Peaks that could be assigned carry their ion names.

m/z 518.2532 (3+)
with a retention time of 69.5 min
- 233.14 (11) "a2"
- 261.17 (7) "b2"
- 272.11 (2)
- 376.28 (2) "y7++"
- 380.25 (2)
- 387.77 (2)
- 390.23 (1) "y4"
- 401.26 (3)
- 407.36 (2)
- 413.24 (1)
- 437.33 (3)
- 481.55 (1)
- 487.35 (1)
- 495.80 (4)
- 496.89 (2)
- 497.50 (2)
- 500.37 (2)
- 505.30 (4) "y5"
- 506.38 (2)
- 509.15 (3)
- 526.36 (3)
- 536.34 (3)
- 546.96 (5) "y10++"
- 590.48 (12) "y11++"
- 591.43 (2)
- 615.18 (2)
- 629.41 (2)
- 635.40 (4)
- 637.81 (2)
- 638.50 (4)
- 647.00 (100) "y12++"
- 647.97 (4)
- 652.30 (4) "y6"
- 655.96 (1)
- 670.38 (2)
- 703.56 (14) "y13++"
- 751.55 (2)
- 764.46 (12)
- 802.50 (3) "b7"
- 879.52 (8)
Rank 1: FLLSHGFVM[Oxidation]DGEGK, confident
PTMs: oxidation on M9
Molecular formula: C70H105N17O21S
Theoretical neutral mass: 1551.7392 Da
Precursor mass error: -0.9 ppm
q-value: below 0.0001
Protein: Isoleucine--tRNA ligase (ileS, A6QG93)
Location: 581-594
Residues the ladder does not order: H5-F7, G11-K14

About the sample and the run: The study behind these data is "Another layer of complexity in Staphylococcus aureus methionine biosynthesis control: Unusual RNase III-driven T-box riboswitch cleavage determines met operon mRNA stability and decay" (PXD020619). The sample originates from Staphylococcus aureus subsp. aureus str. Newman. Conditions of this sample: strain: Newman; material: cells; medium: chemically defined medium without methionine; treatment: methionine addition after methionine deprivation; dose: 10 mM methionine; time: 60 min after methionine addition; method: Orbitrap Elite, label-free. Cleavage enzyme: trypsin. Fragmentation mode: CID. Fragments were measured at unit resolution, so match them within 0.5 m/z.